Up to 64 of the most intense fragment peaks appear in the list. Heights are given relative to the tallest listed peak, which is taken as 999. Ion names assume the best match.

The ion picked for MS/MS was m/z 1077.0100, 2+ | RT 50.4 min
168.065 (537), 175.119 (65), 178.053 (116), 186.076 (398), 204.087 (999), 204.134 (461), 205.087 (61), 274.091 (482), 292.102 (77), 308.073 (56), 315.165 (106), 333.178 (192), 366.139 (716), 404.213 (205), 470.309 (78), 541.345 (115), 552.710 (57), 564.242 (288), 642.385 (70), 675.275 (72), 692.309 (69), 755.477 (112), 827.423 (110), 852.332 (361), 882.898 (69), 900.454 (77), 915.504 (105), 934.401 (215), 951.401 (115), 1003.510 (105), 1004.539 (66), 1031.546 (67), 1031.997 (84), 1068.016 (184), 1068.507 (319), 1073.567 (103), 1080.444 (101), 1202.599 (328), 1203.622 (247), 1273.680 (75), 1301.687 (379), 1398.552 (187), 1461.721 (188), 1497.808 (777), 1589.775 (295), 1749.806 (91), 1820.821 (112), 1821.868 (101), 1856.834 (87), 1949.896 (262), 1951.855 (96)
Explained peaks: 204.13: y2 +GK | 333.18: y3 +E | 404.21: y4 +A | 564.24: y5 +C(+57.02) | 692.31: y6 +Q | 852.33: y7 +C(+57.02) | 951.40: y8 +V | 1080.44: y9 +E | 1398.55: y12 +C(+57.02)SA | 470.31: b4 | 541.35: b5 +A | 642.39: b6 +T | 755.48: b7 +L | 915.50: b8 +C(+57.02) | 1073.57: b10 +SA | 1202.60: b11 +E | 1301.69: b12 +V | 1461.72: b13 +C(+57.02) | 1589.78: b14 +Q | 1749.81: b15 +C(+57.02) | 1820.82: b16 +A | 1949.90: b17 +E | 315.17: y3-H2O | 675.28: y6-NH3 | 1068.02: precursor-H2O^2 | 1068.51: precursor-NH3^2
Proposed peptides:
- SRLLATLC(+57.02)SAEVC(+57.02)QC(+57.02)AEGK - 99%
Calculated mass: 2152.0075 Da
Matched intensity: 46%
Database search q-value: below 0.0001
Observed mass: 2152.005 Da

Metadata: Organism: Homo sapiens. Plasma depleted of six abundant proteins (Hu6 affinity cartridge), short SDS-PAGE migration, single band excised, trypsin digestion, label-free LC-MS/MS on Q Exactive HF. Sample conditions: material: depleted plasma; treatment: adalimumab; clinical group: axial spondyloarthritis, non-responder. Cleaved with trypsin. Source instrument: Q Exactive HF.